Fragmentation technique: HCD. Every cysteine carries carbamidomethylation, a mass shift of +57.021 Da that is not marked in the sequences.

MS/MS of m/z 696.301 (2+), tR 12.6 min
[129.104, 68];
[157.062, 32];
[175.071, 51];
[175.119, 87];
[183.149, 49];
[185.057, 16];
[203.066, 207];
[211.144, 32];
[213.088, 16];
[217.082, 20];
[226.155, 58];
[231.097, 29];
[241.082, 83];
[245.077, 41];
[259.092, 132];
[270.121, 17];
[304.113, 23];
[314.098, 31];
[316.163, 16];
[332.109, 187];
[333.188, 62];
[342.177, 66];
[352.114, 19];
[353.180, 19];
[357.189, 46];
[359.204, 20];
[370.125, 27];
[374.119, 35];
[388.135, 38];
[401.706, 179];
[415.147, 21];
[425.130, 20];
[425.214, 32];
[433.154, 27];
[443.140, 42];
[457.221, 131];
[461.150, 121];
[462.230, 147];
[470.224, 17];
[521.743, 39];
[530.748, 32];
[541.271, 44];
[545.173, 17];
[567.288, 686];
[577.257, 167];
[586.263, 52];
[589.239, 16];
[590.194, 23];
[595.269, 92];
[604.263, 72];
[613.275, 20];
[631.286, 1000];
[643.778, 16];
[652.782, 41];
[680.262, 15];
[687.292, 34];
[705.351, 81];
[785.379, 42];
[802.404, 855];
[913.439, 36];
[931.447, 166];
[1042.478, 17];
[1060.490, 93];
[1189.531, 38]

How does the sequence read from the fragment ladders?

The precursor ion (m/z 696.301, charge 2+) has a neutral mass of 1390.587 Da.

The y series is read from the C-terminus and starts from water plus a proton (19.018):
y1 175.119: +156.101 = R
y3 333.188: +158.069 = a gap that may be A + S, or G + T (this step gives no order)
y4 462.230: +129.042 = E
y5 577.257: +115.027 = D
y6 705.351: +128.094 = K
y7 802.404: +97.053 = P
y8 931.447: +129.043 = E
y9 1060.490: +129.043 = E
y10 1189.531: +129.041 = E
Taking the last y ion from MH+ leaves 202.06 = a gap that may be A + M, or D + S (this step gives no order)

The b series goes from the N-terminus, and its starting value is a proton (1.007):
b2 203.066: +202.059 = a gap that may be A + M, or D + S (this step gives no order)
b3 332.109: +129.043 = E
b4 461.150: +129.041 = E
b5 590.194: +129.044 = E

Reading, N- to C-terminus: (202.059 Da)EEEPKDE(158.069 Da)R (unresolved stretches are given as masses).

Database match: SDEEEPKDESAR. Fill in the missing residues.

SD weighs 202.059, for the gap of 202.059.
SA weighs 158.069, for the gap of 158.069.
Calculated mass 1390.585 Da; observed 1390.587 Da.

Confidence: 0.99
Annotated peaks: {"175.119": "y1", "333.188": "y3", "462.230": "y4", "577.257": "y5", "705.351": "y6", "353.180": "y6^2", "802.404": "y7", "401.706": "y7^2", "931.447": "y8", "1060.490": "y9", "530.748": "y9^2", "1189.531": "y10", "595.269": "y10^2", "652.782": "y11^2", "203.066": "b2", "332.109": "b3", "461.150": "b4", "590.194": "b5", "316.163": "y3-NH3", "785.379": "y7-NH3", "913.439": "y8-H2O", "457.221": "y8-H2O^2", "1042.478": "y9-H2O", "521.743": "y9-H2O^2", "586.263": "y10-H2O^2", "643.778": "y11-H2O^2", "185.057": "b2-H2O", "314.098": "b3-H2O", "443.140": "b4-H2O", "175.071": "a2", "304.113": "a3", "433.154": "a4", "687.292": "parent-H2O^2", "217.082": "int ES", "226.155": "int PK", "231.097": "int EE-CO", "241.082": "int EE-H2O", "245.077": "int DE", "259.092": "int EE", "370.125": "int EEE-H2O", "374.119": "int DEE", "388.135": "int EEE", "470.224": "int EPKD"}